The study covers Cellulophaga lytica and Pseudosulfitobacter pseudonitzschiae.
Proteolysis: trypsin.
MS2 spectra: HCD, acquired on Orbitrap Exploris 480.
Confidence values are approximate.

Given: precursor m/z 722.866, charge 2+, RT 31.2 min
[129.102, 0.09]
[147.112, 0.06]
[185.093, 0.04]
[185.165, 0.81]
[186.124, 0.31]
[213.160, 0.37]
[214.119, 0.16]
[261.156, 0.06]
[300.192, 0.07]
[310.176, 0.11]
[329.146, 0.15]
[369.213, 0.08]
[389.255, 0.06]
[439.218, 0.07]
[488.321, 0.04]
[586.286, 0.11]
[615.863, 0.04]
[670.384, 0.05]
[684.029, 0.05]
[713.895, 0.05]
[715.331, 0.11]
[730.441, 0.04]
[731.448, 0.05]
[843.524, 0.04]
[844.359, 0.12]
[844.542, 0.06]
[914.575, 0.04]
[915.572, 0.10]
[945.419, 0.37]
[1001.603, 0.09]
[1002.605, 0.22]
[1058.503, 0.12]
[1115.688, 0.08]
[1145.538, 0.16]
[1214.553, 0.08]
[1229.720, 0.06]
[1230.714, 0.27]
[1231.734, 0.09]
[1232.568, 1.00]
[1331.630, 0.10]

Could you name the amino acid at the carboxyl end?
K, that is, lysine.

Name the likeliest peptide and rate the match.
IVSSLTEEFEYK
Probability correct: 99%
Lower-ranked matches: n/a

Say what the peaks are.
y10 1232.568, a2 185.165, y7 945.419, b2 213.160, y9 1145.538, y8 1058.503, y5 715.331, y2 310.176, y4 586.286, y11 1331.630, y1-H2O 129.102, y10-H2O 1214.553, b4-H2O 369.213, b3 300.192, y3 439.218, y1 147.112
Probably mixed in: NVDLSALEIVKGGK [z=2] - b2 214.119, y3 261.156, b3 329.146, y5 488.321, y7 730.441, y8 843.524, y10 1001.603